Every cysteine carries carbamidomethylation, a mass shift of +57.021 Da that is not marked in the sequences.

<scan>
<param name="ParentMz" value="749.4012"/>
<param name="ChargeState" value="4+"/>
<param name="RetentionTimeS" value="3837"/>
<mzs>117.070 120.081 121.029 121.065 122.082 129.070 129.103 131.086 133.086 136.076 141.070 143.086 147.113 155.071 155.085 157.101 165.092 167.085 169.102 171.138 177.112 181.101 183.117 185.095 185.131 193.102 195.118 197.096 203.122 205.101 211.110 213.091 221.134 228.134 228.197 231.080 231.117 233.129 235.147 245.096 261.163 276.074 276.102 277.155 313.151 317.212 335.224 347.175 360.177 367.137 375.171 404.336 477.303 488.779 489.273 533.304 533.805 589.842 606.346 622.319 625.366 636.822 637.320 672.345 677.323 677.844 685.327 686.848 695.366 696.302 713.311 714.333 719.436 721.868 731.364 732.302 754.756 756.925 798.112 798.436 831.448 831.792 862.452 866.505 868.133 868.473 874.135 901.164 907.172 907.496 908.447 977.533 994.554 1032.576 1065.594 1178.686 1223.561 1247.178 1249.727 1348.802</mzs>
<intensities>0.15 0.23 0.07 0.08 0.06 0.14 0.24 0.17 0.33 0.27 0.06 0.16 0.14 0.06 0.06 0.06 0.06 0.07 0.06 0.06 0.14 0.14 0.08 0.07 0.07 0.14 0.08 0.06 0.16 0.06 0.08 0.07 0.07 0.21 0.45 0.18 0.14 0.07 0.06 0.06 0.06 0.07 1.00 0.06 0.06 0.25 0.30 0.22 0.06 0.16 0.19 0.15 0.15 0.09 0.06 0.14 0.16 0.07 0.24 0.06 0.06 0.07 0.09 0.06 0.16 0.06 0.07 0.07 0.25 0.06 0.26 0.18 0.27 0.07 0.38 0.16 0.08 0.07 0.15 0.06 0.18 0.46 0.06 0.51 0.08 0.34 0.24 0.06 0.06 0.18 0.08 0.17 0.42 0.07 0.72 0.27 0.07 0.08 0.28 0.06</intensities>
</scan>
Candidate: SGMVQTEAQYKFIYVAIAQFIETTKK, probability 99%
Modifications: none | Elemental formula: C138H216N32O40S | Precursor error: +6.2 ppm | Explained intensity: 44% | Cleavages seen: 15 of 25 | Protein: Tyrosine-protein phosphatase non-receptor type 6 (PTPN6, P29350) | Organism: Homo sapiens
Assignments:
276.10 b3
1065.59 y9
866.51 y7
994.55 y8
1249.73 y11
1178.69 y10
136.08 immonium Y
719.44 y6
606.35 y5
129.10 y1-H2O
874.14 y22 3+
120.08 immonium F
347.18 a4
375.17 b4
831.45 y21 3+
977.53 y8-NH3
677.32 b12-NH3 2+
533.81 y9 2+ 13C
477.30 y4
147.11 y1
533.30 y9 2+
488.78 y8-H2O 2+
754.76 y19 3+
1223.56 b11
589.84 y10 2+
907.17 y23 3+
489.27 y8-NH3 2+
1348.80 y12
625.37 y11 2+

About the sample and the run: Derived from Homo sapiens. The proteins underwent trypsin digestion. The data were collected using HCD fragmentation.